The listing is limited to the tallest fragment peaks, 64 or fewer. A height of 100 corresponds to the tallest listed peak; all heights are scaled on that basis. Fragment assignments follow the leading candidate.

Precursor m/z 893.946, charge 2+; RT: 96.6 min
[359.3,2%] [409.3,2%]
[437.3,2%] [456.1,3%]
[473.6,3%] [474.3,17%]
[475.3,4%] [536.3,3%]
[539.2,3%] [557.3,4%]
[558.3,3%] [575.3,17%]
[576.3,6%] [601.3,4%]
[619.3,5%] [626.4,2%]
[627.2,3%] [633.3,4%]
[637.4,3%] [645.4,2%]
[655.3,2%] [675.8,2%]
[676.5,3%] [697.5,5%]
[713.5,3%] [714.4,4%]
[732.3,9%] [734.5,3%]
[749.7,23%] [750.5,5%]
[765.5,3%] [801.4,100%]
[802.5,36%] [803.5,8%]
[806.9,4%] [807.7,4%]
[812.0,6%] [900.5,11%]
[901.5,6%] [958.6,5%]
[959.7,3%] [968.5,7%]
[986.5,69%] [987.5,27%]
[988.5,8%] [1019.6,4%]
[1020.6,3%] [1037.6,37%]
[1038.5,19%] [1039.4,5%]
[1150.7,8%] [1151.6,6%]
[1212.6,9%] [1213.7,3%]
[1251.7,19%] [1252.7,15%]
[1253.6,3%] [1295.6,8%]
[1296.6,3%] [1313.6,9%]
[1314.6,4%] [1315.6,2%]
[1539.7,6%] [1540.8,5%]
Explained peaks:
474.3,y4+
575.3,y5+
801.4,y7+
900.5,y8+
1037.6,y9+
1150.7,y10+
1251.7,y11+
626.4,y11++
749.7,y13++
437.3,b4+
536.3,b5+
637.4,b6+
986.5,b9+
1212.6,b11+
1313.6,b12+
1539.7,b14+
359.3,y3-H2O+
557.3,y5-H2O+
1019.6,y9-H2O+
619.3,b6-H2O+
732.3,b7-H2O+
968.5,b9-H2O+
1295.6,b12-H2O+
409.3,a4+
475.3,y4+ isotope
576.3,y5+ isotope
802.5,y7+ isotope
901.5,y8+ isotope
987.5,b9+ isotope
1038.5,y9+ isotope
1151.6,y10+ isotope
1213.7,b11+ isotope
1252.7,y11+ isotope
1296.6,b12-H2O+ isotope
1314.6,b12+ isotope
1540.8,b14+ isotope
Best candidate: SSDFVTLHVPETPETK (high)
Mods: none
Molecular formula: C79H123N19O28
Calculated monoisotopic mass: 1785.8785 Da
Matched intensity: 83%
Protein match: D-3-phosphoglycerate dehydrogenase (serA, Q6MJ91)
Residues: 195-210
Neutral mass: 1785.877 Da
Order taken from the database: S1-D3, P10-E11, P13-E14, T15-K16

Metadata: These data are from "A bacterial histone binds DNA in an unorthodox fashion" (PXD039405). Sample details: organism: Bdellovibrio bacteriovorus; material: cells; extract: sucrose gradient top fraction (soluble cytosolic proteins); method: LTQ Orbitrap Velos, CID, 120 min stepped gradient. The proteins were cleaved with trypsin. The method of fragmentation was CID. Low-resolution MS/MS; allow 0.5 m/z on fragment masses.